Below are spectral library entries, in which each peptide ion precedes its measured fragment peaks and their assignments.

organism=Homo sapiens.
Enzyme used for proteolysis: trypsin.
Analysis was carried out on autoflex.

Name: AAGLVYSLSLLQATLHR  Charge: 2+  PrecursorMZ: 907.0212
200.103 167 b3
242.146 103
285.188 205
313.186 560 b4
350.167 117
354.254 76
382.206 277
383.253 69
384.256 188
394.245 81 b5-H2O
412.250 664 b5
418.232 65
425.257 115 y3
426.268 89 internal LLQA
427.266 70
431.214 67
476.243 85
486.226 68
495.291 74
500.279 66
520.307 74
526.308 242 y4
547.324 274 a6
575.313 287 b6
577.331 83
594.356 210
597.340 420 y5
618.363 78
620.304 68
634.350 150 a7
644.341 135 b7-H2O
662.346 290 b7
701.393 255 y12²⁺
701.520 81
713.355 76
714.378 73
725.401 702 y6
732.377 87
741.925 75 y13-H2O²⁺
748.410 68
750.918 122
750.933 82 y13²⁺
751.432 89 y13²⁺ isotope
755.397 76
757.423 73 b8-H2O
758.424 109
775.429 426 b8
833.461 97
835.988 78 y15²⁺
838.479 482
838.499 89 y7
862.470 93 b9
899.018 81
951.570 479 y8
975.548 75 b10
1038.596 999 y9
1151.659 87
1151.689 468 y10
1152.676 72
1153.690 144
1238.692 125
1238.718 337 y11
1383.747 67 y12-H2O
1401.787 321 y12
P(correct): 99%

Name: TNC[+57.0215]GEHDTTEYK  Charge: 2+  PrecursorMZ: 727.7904
268.165 159
318.177 191
345.147 151
357.191 176
358.223 209
373.196 172
439.212 163 y3
439.265 140
449.692 175
469.250 145
486.177 240
531.228 145 y9-H2O²⁺
544.178 143 b5-H2O
557.191 275
587.236 160
592.297 148
599.179 200
614.796 144
620.249 215 y10²⁺
620.752 999
641.304 149 y5
642.323 167
651.311 157
655.771 204
663.291 181
673.746 169
677.266 317 y11²⁺
682.755 500
700.255 219
703.310 163
705.781 260
711.307 219
717.328 143
718.797 276 parent-H2O²⁺
719.289 874 parent-NH3²⁺
719.828 167
720.814 165
756.332 249 y6
794.357 320
795.375 167
797.356 167
801.286 159
814.267 235 b7
866.916 141
880.388 183
881.405 163
882.396 323
882.416 200
893.397 436 y7
914.309 145
915.331 260 b8
918.402 220
968.425 232
969.429 687
1017.408 145
1057.335 220
1079.462 148 y9
1080.462 303
1083.530 265
1145.405 292 b10
1145.434 339
1184.609 165
1241.492 151
1309.479 227
P(correct): 99%